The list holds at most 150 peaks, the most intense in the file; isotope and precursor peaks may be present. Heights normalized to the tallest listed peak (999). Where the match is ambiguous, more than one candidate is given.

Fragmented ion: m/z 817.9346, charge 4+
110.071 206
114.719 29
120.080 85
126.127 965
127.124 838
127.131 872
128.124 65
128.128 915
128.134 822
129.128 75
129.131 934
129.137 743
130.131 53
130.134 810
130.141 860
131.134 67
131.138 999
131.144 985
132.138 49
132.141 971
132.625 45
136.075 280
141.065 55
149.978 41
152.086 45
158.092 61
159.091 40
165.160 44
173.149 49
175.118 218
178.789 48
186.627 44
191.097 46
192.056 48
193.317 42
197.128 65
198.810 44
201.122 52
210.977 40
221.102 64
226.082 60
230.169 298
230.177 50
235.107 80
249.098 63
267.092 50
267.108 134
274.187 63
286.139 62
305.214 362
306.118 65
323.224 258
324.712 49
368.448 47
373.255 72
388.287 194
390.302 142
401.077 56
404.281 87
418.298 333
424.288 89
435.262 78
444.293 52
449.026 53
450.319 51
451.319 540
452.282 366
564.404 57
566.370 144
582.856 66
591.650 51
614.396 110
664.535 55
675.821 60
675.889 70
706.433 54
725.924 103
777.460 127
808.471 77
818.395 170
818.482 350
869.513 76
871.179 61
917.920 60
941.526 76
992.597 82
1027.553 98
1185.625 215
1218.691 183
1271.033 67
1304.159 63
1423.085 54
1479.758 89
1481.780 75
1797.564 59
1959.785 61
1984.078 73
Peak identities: 110.071 -> imm(H); 126.127 -> reporter ion; 127.124 -> reporter ion; 127.131 -> reporter ion; 128.124 -> reporter ion; 128.128 -> reporter ion; 128.134 -> reporter ion; 129.128 -> reporter ion; 129.131 -> reporter ion; 129.137 -> reporter ion; 130.131 -> reporter ion; 130.134 -> reporter ion; 130.141 -> reporter ion; 131.134 -> reporter ion; 131.138 -> reporter ion; 131.144 -> reporter ion; 132.138 -> reporter ion; 132.141 -> reporter ion; 136.075 -> imm(Y); 158.092 -> y1-NH3; 175.118 -> y1; 249.098 -> b2-H2O; 267.108 -> b2; 274.187 -> y2; 286.139 -> VGE internal; 305.214 -> intact tag; 306.118 -> b3-H2O; 373.255 -> y3; 435.262 -> b5++; 444.293 -> y4; 582.856 -> b8++; 614.396 -> y6; 675.889 -> b10++; 777.460 -> y7; 869.513 -> b5; 1027.553 -> y9; 1185.625 -> y11
Match: EHGLK[TMTpro]PVVGEVYDQDIGTSYYAVAVVR
Match probability: 90%
Mods: a TMTpro tag on K5; Formula: C142[13C]7H231N35[15N]2O45; Calculated mass: 3267.7100 Da; Share of listed intensity explained: 70%; Bond coverage: 12 of 26; Protein match: Melanotransferrin (Meltf, Q9R0R1); Position in protein: 88-114; Protein's organism: Mus musculus; Residues whose order the peaks leave open: E1-H2, G3-K5, P6-V8, G9-E10, V11-I16, G17-T18, S19-Y20, A22-V23

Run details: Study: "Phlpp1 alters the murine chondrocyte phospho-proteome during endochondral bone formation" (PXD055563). Biological source: Mus musculus. Sample conditions: material: chondrocytes; extract: total protein (unenriched); fraction: 12. The digest was prepared with trypsin. Acquired on Orbitrap Fusion Lumos.